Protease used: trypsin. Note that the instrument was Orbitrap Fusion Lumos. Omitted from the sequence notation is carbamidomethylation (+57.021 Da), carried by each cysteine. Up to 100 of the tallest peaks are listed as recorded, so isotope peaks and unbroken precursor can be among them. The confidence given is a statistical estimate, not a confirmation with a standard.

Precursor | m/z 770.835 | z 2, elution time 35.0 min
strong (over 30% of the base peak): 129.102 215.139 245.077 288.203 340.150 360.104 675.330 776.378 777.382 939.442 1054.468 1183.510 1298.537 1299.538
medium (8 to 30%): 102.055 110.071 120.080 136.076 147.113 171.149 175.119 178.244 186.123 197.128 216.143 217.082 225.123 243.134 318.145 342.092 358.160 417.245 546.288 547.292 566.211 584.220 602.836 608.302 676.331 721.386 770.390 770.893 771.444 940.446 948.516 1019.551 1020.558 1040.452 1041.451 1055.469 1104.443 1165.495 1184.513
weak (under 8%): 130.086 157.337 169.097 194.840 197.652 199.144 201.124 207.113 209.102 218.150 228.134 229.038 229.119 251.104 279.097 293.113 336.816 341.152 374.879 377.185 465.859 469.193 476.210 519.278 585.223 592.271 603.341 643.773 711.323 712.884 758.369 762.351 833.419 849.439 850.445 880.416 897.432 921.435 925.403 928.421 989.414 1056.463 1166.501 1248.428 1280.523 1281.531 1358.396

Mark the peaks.
y1 +R: 175.119
y2 +I: 288.203
y3 +E: 417.245
y4 +E: 546.288
y5 +E: 675.330
y6 +T: 776.378
y7 +Y: 939.442
y8 +D: 1054.468
y9 +E: 1183.510
y10 +D: 1298.537
b2 +EL: 243.134
b3 +D: 358.160
y6-18: 758.369
y7-18: 921.435
y9-18: 1165.495
y10-18: 1280.523
b2-18: 225.123
b3-18: 340.150
b4-18: 469.193
b5-18: 584.220
a1: 102.055
a2: 215.139
LD-28 internal: 201.124
DE-28 internal: 217.082
LD internal: 229.119
DE internal: 245.077
DY-28 internal: 251.104
DY internal: 279.097
DED-18 internal: 342.092
DED internal: 360.104
imm Y: 136.076
a2 iso1: 216.143
b3-18 iso1: 341.152
y4 iso1: 547.292
b5-18 iso1: 585.223
y5 iso1: 676.331
y6 iso1: 777.382
y7 iso1: 940.446
y8 iso1: 1055.469
y9-18 iso1: 1166.501
y9 iso1: 1184.513
y10-18 iso1: 1281.531
y10 iso1: 1299.538

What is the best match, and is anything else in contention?
ELDEDYTEEEIR
Conf.: confident, 99%
Close rivals: nothing close

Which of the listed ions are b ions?
b2 and b3.

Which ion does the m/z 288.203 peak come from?
m/z 288.203 is assigned as y2, that is, the last 2 residues (IR), charge 1+.

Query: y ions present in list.
y1, y2, y3, y4, y5, y6, y7, y8, y9 and y10.